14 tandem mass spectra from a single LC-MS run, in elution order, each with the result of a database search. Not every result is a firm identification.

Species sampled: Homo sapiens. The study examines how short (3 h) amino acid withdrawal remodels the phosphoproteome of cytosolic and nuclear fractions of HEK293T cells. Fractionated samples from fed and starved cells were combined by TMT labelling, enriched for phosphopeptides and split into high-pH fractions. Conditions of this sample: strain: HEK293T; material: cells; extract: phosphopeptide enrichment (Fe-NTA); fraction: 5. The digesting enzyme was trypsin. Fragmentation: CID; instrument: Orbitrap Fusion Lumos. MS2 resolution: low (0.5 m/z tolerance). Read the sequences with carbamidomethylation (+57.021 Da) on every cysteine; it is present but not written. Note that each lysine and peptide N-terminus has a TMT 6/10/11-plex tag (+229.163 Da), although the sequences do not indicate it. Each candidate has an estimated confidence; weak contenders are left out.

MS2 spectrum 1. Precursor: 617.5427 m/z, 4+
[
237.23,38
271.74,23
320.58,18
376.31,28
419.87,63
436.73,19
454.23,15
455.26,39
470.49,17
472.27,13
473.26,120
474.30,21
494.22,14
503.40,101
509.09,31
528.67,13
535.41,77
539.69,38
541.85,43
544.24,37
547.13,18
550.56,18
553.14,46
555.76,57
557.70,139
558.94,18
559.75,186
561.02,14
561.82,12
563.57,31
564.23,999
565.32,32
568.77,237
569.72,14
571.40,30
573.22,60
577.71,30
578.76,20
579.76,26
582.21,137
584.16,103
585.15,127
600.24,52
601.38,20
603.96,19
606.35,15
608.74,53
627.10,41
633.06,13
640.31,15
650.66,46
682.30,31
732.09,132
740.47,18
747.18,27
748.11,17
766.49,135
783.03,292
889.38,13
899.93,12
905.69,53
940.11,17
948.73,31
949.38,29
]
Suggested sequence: YSPTS[+79.9663]PKYS[+79.9663]PTS[+79.9663]PK
Confidence: possible
Could also be: YS[+79.9663]PTSPKYS[+79.9663]PTS[+79.9663]PK [possible]; YSPT[+79.9663]SPKYS[+79.9663]PTS[+79.9663]PK [unlikely]
Fragment matches for the leading candidate:
237.23  y2^2
271.74  y3-98^2
376.31  y1
419.87  y5^2
473.26  y2
474.30  y2 isotope
503.40  y6^2 or y8-18^3
585.15  y7^2
732.09  b8^2
766.49  b9-98^2

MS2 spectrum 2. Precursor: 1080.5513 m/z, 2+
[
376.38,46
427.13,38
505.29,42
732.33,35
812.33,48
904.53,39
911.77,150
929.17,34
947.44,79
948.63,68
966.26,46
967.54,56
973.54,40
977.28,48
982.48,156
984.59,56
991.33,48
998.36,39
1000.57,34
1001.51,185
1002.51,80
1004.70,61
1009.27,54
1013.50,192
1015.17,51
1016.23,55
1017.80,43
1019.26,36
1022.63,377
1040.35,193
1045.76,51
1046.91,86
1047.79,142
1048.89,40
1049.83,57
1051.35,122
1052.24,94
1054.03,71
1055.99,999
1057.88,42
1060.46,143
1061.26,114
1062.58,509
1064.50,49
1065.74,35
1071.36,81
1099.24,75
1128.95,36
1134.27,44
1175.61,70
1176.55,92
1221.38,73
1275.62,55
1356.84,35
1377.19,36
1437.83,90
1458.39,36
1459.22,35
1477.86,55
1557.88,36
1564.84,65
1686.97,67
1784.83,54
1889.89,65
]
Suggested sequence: S[+79.9663]QASTTVDIN[+0.9840]TQVEK
Confidence: likely
Could also be: S[+79.9663]QASTTVDINTQ[+0.9840]VEK [unlikely]
Fragment matches for the leading candidate:
376.38  y1
427.13  b2-98
505.29  y2
732.33  y4
966.26  b7-18
1001.51  b8-98
1002.51  b8-98 isotope
1071.36  parent-18^2
1099.24  b8
1176.55  y8
1275.62  y9
1477.86  y11
1557.88  b13-98
1564.84  y12
1784.83  b14

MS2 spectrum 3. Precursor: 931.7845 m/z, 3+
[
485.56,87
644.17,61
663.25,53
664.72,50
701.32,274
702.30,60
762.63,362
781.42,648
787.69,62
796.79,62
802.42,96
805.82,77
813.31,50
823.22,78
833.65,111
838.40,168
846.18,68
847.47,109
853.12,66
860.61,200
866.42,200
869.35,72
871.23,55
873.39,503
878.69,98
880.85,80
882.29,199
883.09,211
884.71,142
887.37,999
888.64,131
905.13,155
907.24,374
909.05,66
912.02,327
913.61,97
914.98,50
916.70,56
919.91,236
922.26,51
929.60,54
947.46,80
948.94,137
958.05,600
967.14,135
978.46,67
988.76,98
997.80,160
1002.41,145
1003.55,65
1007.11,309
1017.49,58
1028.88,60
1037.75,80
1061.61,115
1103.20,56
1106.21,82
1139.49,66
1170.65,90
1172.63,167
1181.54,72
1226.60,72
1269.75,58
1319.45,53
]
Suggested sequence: TATYNGPPAS[+79.9663]PSLSHEATPLSQTR via the M+1 peak
Confidence: likely
Could also be: TAT[+79.9663]YNGPPASPSLSHEATPLSQTR via the M+1 peak [unlikely]
Fragment matches for the leading candidate:
701.32  y6
702.30  y6 isotope
762.63  y14^2
796.79  y15-98^2
802.42  y7
873.39  y8
880.85  y17-98^2
887.37  b15-18^2 or b15-17^2
929.60  y18-98^2
958.05  y19-98^2
978.46  y18^2
997.80  b18-98^2 or y19-18^2
1002.41  y9
1003.55  y9 isotope
1007.11  y19^2
1139.49  y10
1226.60  y11

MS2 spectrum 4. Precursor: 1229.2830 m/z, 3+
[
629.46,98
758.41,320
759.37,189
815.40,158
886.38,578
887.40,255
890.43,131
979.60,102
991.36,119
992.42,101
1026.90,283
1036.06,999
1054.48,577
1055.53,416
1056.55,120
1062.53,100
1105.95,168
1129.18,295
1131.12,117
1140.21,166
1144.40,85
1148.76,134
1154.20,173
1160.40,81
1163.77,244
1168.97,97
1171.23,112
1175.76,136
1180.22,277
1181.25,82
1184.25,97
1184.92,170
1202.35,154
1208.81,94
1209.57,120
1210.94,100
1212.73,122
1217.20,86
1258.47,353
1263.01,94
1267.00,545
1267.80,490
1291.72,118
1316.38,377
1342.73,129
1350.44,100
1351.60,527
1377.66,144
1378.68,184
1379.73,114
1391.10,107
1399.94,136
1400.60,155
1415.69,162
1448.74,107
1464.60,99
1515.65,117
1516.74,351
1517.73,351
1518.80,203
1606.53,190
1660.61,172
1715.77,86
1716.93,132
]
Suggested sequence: TGQLEGAPAPGPAAS[+79.9663]PQTLDHSGATATGGASELK via the M+2 peak
Confidence: possible
Could also be: TGQLEGAPAPGPAASPQ[+0.9840]T[+79.9663]LDHSGATATGGASELK via the M+1 peak [unlikely]; TGQLEGAPAPGPAASPQT[+79.9663]LDHSGATATGGASELK via the M+2 peak [unlikely]
Fragment matches for the leading candidate:
629.46  b4
758.41  b5
815.40  b6
886.38  b7
887.40  b7 isotope
890.43  y7
991.36  y8
1054.48  b9
1055.53  b9 isotope
1062.53  y9
1267.00  y24^2
1291.72  y12
1351.60  y26^2
1377.66  b28-98^2
1378.68  y13
1379.73  y13 isotope
1399.94  y27^2
1515.65  y14
1516.74  b15-98
1517.73  b15-98 isotope

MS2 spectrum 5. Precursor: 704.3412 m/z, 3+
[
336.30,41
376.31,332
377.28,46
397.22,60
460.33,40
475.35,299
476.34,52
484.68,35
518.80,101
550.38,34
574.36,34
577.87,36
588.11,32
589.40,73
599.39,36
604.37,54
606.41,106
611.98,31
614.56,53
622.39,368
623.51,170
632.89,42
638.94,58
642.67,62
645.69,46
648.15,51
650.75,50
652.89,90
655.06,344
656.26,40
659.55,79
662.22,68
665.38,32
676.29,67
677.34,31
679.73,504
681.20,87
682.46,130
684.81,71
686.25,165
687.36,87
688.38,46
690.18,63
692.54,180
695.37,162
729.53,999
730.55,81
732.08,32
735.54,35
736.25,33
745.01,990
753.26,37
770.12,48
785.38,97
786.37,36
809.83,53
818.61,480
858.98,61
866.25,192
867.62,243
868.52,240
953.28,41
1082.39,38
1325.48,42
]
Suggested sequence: SGS[+79.9663]PDLSEDQYFVK via the M+1 peak
Confidence: likely
Could also be: S[+79.9663]GSPDLSEDQYFVK via the M+1 peak [unlikely]
Fragment matches for the leading candidate:
376.31  y1
377.28  y1 isotope
475.35  y2
476.34  y2 isotope
550.38  b9-98^2
599.39  b9^2
604.37  y3-18
622.39  y3
623.51  y3 isotope
679.73  y9^2
745.01  b11^2
753.26  b5
785.38  y4 or y11^2
818.61  b12^2
866.25  b6
867.62  b13^2
953.28  b7
1082.39  b8
1325.48  b10

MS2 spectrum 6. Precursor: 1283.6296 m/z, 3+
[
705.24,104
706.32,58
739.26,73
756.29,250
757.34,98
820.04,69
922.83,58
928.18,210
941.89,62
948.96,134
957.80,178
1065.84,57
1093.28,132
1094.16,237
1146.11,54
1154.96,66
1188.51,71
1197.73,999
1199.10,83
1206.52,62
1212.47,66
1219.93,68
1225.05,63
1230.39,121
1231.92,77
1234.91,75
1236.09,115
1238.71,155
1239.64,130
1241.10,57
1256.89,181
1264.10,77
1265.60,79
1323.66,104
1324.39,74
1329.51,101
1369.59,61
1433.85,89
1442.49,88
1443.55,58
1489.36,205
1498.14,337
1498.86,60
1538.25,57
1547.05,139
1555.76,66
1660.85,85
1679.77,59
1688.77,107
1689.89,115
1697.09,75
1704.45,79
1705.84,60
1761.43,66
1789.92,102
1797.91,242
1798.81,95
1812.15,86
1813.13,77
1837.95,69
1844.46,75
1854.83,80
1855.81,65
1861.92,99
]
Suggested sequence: NSPLDELEEGEIRS[+79.9663]DSETSKPQESFEK via the M+1 peak
Confidence: likely
Could also be: NSPLDELEEGEIRSDS[+79.9663]ETSKPQESFEK via the M+1 peak [unlikely]; NS[+79.9663]PLDELEEGEIRSDSETSKPQESFEK via the M+1 peak [unlikely]
Fragment matches for the leading candidate:
756.29  b5
757.34  b5 isotope
820.04  y10^2
928.18  y12^2
948.96  b15-98^2
1093.28  y7
1329.51  b20-98^2
1442.49  b11
1443.55  b11 isotope
1498.14  y22-98^2
1547.05  y22^2
1555.76  b12
1660.85  y24^2
1837.95  y12-17
1854.83  y12
1855.81  y12 isotope

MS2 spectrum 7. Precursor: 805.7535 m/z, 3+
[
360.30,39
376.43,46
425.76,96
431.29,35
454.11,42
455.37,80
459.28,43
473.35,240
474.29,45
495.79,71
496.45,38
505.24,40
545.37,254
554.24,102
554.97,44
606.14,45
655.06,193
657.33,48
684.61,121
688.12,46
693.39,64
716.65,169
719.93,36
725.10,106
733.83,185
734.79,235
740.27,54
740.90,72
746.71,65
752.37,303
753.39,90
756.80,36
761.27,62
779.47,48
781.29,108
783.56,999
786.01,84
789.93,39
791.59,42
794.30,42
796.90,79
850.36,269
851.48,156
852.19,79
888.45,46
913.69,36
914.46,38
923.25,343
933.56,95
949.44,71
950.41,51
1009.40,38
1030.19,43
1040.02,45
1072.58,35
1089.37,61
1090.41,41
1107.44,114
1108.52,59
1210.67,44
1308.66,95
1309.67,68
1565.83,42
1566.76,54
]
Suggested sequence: RSPQQ[+0.9840]T[+79.9663]VPYVVPLS[+79.9663]PK
Confidence: possible
Could also be: RSPQ[+0.9840]QT[+79.9663]VPYVVPLS[+79.9663]PK [possible]
Fragment matches for the leading candidate:
376.43  y1
425.76  y5^2
455.37  y2-18 or b2-18
473.35  y2 or b2
545.37  b7-18^2
554.24  b7^2 or b8-98^2
655.06  y9^2
684.61  b9^2
725.10  b10-18^2
733.83  b10^2
734.79  b11-98^2
752.37  y5-98
783.56  b11^2
786.01  y11-18^2
850.36  y5
888.45  b13^2
949.44  y6
950.41  y6 isotope
1009.40  b7-98
1107.44  b7
1108.52  b7 isotope
1210.67  y9-98
1308.66  y9
1565.83  b11

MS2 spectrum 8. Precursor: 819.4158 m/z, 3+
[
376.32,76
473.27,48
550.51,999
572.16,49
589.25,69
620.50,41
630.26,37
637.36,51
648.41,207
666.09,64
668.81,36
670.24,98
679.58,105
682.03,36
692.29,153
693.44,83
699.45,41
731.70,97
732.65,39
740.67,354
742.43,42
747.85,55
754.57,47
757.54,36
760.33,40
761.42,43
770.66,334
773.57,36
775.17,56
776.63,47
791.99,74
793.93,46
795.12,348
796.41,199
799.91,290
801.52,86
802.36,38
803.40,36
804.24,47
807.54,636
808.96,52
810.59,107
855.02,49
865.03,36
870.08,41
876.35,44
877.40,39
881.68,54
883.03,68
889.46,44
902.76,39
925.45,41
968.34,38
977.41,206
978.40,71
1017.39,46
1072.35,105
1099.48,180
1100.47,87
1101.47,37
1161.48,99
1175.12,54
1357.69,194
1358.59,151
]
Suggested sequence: AEYVPSTPSPVPPST[+79.9663]PLLSAH
Confidence: possible
Could also be: AEYVPSTPSPVPPS[+79.9663]TPLLSAH [unlikely]; AEYVPSTPSPVPPSTPLLS[+79.9663]AH [unlikely]
Fragment matches for the leading candidate:
550.51  y10^2
637.36  y6
648.41  y12^2
670.24  b11-18^2
679.58  b11^2
692.29  b4
693.44  b4 isotope
740.67  y14^2
876.35  b6
883.03  y17^2
977.41  b7
978.40  b7 isotope
1072.35  b18^2
1099.48  y10
1100.47  y10 isotope
1161.48  b9
1357.69  b11
1358.59  b11 isotope

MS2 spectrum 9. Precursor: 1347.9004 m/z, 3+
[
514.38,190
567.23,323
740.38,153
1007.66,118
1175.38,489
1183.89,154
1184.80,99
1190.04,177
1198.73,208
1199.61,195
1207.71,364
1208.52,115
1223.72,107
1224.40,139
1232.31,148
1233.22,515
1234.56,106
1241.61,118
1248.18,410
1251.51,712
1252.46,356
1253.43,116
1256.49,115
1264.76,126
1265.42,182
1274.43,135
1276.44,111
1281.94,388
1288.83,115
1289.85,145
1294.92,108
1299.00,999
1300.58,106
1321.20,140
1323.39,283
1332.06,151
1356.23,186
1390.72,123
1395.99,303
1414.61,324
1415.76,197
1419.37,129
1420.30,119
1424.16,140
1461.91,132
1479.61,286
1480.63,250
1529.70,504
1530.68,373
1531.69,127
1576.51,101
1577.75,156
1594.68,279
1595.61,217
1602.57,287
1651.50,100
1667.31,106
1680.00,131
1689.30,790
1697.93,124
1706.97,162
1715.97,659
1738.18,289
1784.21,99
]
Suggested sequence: FHPEPYGLEDDQRS[+79.9663]MGYDDLDYGMMSDYGTAR via the M+1 peak
Confidence: probable
Could also be: none in contention
PTMs: phosphorylation on S14; Calculated mass: 4039.6579 Da; Share of listed intensity explained: 52%; Cleavages seen: 11 of 31
Fragment matches:
514.38  b2
567.23  y5
740.38  b4
1007.66  b15-98^2
1175.38  b18-98^2
1207.71  y21-98^2
1224.40  b18^2
1232.31  b29^3 or b19-98^2
1234.56  y11-17
1251.51  y11
1252.46  y11 isotope
1256.49  y21^2
1281.94  b19^2
1289.85  b31^3
1395.99  b21^2
1414.61  b10
1415.76  b10 isotope
1479.61  y13
1480.63  y13 isotope
1529.70  b11
1530.68  b11 isotope
1594.68  y14
1595.61  y14 isotope
1602.57  y27^2
1651.50  y28^2
1715.97  y29^2
1738.18  b27^2

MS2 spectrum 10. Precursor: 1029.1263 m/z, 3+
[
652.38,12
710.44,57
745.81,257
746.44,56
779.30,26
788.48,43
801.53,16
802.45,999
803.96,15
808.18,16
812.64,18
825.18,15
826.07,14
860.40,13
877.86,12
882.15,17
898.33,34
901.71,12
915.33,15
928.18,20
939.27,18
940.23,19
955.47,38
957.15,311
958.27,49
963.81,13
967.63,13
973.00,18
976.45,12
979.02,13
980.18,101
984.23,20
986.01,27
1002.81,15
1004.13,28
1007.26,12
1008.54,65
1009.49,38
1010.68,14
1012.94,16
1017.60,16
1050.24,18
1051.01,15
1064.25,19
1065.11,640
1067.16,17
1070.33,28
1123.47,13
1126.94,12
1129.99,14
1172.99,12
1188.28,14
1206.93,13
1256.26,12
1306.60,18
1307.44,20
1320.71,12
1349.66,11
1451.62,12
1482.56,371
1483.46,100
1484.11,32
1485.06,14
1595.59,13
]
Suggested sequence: MLPHAPGVQMQAIPEDAIPEES[+79.9663]GDED
Confidence: probable
Could also be: none in contention
PTMs: phosphorylation on S22; Calculated mass: 3084.3660 Da; Share of listed intensity explained: 73%; Cleavages seen: 6 of 25
Fragment matches:
710.44  b11^2
745.81  b12^2
779.30  b5
802.45  b13^2
957.15  y8
958.27  y8 isotope
1008.54  b17^2
1065.11  b18^2
1070.33  y9
1482.56  y13
1483.46  y13 isotope

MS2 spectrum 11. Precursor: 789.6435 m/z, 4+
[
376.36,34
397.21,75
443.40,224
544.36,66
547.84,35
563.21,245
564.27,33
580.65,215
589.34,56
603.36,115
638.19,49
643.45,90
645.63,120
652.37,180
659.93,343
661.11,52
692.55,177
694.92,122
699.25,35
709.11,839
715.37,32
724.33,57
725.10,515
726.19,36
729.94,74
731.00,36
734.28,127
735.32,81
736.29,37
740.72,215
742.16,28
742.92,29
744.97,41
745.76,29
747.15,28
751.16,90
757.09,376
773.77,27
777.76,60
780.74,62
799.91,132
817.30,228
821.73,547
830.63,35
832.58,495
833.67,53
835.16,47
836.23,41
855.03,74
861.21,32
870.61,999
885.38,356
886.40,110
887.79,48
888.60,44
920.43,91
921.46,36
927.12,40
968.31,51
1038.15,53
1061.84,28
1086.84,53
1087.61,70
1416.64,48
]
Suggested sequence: S[+79.9663]PS[+79.9663]PPLPTHIPPEPPRT[+79.9663]PPFPAK
Confidence: probable
Could also be: none in contention
PTMs: phosphorylation on S1, phosphorylation on S3 and phosphorylation on T17; Calculated mass: 3154.5465 Da; Share of listed intensity explained: 54%; Cleavages seen: 7 of 22
Fragment matches:
376.36  y1
397.21  b1
443.40  y6^2
544.36  y3
563.21  b3-98
564.27  b3-98 isotope
603.36  b9-98^2
643.45  b9-18^2 or b3-18
652.37  b9^2
659.93  b10-98^2 or y10-98^2
709.11  b10^2 or y10^2
757.09  b12-98^2 or b11^2
832.58  y20^3
870.61  y13^2 or b13^2
885.38  y6
886.40  y6 isotope
920.43  y22^3
927.12  y14^2
968.31  b6

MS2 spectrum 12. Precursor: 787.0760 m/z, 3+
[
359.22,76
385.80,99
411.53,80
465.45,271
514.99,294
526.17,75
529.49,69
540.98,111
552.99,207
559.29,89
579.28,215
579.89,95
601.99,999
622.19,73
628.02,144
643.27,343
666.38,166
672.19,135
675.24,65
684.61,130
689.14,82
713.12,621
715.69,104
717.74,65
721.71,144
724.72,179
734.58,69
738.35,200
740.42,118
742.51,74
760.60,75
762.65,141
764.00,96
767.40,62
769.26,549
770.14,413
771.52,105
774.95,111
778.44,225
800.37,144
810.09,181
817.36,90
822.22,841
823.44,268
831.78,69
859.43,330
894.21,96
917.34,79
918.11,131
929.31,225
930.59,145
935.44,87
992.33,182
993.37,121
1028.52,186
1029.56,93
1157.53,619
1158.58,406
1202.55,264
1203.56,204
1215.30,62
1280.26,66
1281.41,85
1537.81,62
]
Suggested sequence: SLELQEVEPLGLPQAS[+79.9663]PSR
Confidence: probable
Could also be: none in contention
PTMs: phosphorylation on S16; Calculated mass: 2358.2035 Da; Share of listed intensity explained: 59%; Cleavages seen: 12 of 18
Fragment matches:
359.22  y3
411.53  y7^2
526.17  y4
552.99  y11-98^2 or y10^2
559.29  b3
579.28  b8^2 or y5-18
601.99  y11^2
628.02  b9^2
666.38  y12^2
672.19  b4
675.24  b10-18^2
684.61  b10^2
713.12  b11^2
715.69  y13^2
769.26  b12^2
771.52  y14-18^2
800.37  b5
822.22  y7
929.31  b6
935.44  y8
992.33  y9
993.37  y9 isotope
1028.52  b7
1029.56  b7 isotope
1157.53  b8
1158.58  b8 isotope
1202.55  y11
1203.56  y11 isotope
1537.81  b12

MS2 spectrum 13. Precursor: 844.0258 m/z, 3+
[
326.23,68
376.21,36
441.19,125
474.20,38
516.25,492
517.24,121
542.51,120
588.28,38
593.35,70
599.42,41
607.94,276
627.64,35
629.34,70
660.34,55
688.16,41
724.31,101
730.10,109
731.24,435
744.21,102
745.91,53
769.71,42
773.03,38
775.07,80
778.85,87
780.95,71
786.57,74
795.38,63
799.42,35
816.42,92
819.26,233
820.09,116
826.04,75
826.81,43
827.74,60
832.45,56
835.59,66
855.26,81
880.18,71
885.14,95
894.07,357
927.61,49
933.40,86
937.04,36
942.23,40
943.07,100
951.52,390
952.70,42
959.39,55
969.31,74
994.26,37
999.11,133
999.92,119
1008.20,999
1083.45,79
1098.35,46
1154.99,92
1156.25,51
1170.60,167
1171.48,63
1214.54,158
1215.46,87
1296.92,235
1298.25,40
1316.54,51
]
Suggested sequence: FSEMMNNMGGDEDVDLPEVDG
Confidence: probable
Could also be: none in contention
PTMs: only the fixed ones; Calculated mass: 2529.0548 Da; Share of listed intensity explained: 54%; Cleavages seen: 10 of 20
Fragment matches:
516.25  y5
517.24  y5 isotope
542.51  b7^2
593.35  b3
607.94  b8^2
629.34  y6
724.31  b4
744.21  y7
855.26  b5
885.14  b14-18^2
894.07  b14^2
951.52  b15^2
969.31  b6
999.11  b16-18^2
1008.20  b16^2
1083.45  b7
1170.60  b19^2
1214.54  b8
1215.46  b8 isotope
1316.54  y13

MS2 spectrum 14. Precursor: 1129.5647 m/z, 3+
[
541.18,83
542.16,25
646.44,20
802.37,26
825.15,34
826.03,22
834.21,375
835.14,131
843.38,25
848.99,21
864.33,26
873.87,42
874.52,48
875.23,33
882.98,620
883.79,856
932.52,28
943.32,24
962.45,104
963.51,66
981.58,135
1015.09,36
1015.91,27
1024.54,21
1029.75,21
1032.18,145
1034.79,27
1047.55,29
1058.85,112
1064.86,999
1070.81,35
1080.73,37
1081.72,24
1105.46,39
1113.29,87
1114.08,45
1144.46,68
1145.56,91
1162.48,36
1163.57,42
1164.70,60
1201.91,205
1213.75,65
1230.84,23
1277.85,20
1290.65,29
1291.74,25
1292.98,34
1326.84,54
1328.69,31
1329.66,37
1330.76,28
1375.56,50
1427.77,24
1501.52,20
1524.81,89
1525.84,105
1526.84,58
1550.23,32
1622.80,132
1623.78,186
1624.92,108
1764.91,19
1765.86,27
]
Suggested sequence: ELS[+79.9663]PLISLPS[+79.9663]PVPPLS[+79.9663]PIHSNQQTLPR
Confidence: likely
Could also be: ELS[+79.9663]PLIS[+79.9663]LPSPVPPLS[+79.9663]PIHSNQQTLPR [unlikely]
Fragment matches for the leading candidate:
541.18  b3-98 or y9^2
834.21  y14^2 or y15-98^2
882.98  y15^2
883.79  y16-98^2
943.32  y8
962.45  b6
963.51  b6 isotope
1064.86  y18^2
1080.73  y9
1081.72  y9 isotope
1113.29  y19^2
1162.48  b8
1290.65  y11
1291.74  y11 isotope
1328.69  b10-98
1524.81  b12-98
1622.80  b12
1764.91  y15
1765.86  y16-98